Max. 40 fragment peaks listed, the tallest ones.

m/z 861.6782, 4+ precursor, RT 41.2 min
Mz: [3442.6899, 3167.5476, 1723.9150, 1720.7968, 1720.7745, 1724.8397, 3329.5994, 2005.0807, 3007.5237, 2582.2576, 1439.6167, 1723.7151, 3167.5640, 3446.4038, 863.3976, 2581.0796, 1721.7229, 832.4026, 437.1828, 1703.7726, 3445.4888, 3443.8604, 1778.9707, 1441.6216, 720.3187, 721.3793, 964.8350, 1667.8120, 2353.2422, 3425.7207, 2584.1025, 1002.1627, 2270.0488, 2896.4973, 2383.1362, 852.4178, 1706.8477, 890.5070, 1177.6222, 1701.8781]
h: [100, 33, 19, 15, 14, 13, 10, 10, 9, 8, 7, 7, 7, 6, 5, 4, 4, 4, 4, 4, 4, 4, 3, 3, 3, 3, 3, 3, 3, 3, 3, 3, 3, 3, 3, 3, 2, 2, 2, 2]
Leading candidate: LYC(cam)DPTGHFPHNPEPLKEHLGDIC(cam)ELVKK (0.90)
Chemical formula: C154H235N41O45S2; Share of listed intensity explained: 23%; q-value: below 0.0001; Species: Chryseobacterium nematophagum; Precursor neutral mass: 3442.684 Da; Residues whose order the peaks leave open: L1-Y2, P5-F9, P10-N12, P13-H19, G21-K29
Peak identities: y27 (3167.55) | y17 (2005.08) | y26 (3007.52) | b12 (1439.62) | b3 (437.18) | b12^2 (720.32) | y25^3 (964.84) | y20 (2353.24) | b19 (2270.05) | b20 (2383.14)

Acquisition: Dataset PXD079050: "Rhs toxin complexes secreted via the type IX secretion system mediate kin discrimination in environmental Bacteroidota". Species of origin: Chryseobacterium nematophagum. Peptides were generated by digestion with trypsin. Mass spectrometer: timsTOF HT.